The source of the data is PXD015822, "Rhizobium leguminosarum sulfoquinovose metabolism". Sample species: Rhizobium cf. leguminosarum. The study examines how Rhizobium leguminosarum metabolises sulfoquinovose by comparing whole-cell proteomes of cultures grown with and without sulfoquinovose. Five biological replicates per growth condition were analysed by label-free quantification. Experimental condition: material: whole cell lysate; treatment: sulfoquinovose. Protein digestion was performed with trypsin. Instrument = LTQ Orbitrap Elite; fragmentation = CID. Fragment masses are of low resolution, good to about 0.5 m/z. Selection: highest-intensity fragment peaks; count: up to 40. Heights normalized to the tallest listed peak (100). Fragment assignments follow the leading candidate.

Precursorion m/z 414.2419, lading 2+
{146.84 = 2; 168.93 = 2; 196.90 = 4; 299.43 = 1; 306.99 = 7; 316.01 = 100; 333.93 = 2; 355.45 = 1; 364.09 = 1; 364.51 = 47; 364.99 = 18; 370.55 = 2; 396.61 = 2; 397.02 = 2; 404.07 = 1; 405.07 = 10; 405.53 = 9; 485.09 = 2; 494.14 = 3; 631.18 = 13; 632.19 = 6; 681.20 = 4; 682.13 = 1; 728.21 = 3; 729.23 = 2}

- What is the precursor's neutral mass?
  Multiplying (m/z − 1.00728) by 2 gives a neutral mass of 826.469 Da.

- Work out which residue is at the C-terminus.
  K, lysine.

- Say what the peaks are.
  [(316.01, "b3-H2O or y5++"), (364.51, "y6++"), (631.18, "y5"), (405.07, "p-H2O++"), (306.99, "y5-H2O++"), (632.19, "y5 13C"), (196.90, "b2"), (681.20, "b6"), (728.21, "y6"), (494.14, "y4"), (729.23, "y6 13C"), (682.13, "b6 13C")]

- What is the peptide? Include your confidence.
  VPHSFIK (95%)

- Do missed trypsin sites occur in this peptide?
  None present.